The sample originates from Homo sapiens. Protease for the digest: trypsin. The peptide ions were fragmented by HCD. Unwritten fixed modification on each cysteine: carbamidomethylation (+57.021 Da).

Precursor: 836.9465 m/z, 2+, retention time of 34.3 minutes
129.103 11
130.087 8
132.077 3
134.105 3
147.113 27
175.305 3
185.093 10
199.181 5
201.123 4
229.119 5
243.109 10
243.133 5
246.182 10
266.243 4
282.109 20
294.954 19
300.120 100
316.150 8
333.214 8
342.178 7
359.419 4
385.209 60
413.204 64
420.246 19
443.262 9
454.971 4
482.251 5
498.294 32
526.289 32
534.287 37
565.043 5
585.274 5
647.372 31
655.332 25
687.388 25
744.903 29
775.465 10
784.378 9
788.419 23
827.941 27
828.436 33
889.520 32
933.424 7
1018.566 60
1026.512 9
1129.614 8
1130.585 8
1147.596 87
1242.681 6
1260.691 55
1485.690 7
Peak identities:
y1+: 147.113
y2+: 246.182
y3+: 333.214
y4+: 420.246
y5+: 534.287
y6+: 647.372
y7+: 775.465
y8+: 889.520
y9+: 1018.566
y10+: 1147.596
y11+: 1260.691
y12++: 687.388
y13++: 744.903
y14++: 788.419
b2+: 185.093
b3+: 300.120
b4+: 413.204
b5+: 526.289
b6+: 655.332
b7+: 784.378
b9+: 1026.512
y1-H2O+: 129.103
y1-NH3+: 130.087
y10-NH3+: 1130.585
y11-H2O+: 1242.681
b3-H2O+: 282.109
a4+: 385.209
a5+: 498.294
parent-H2O++: 827.941
parent-NH3++: 828.436
internal DL-CO: 201.123
internal DL: 229.119
internal LE: 243.133
internal SDL: 316.150
internal KINS: 443.262
Proposed peptide: PSDLLEENKINSSVK (prob. 0.99)
Mods: none
Formula: C71H121N19O27
Theoretical neutral mass: 1671.8679 Da
Precursor error: +6.3 ppm
Protein match: RalBP1-associated Eps domain-containing protein 1 (REPS1, Q96D71)
Taxon: Homo sapiens
Order not fixed by the main ion series: none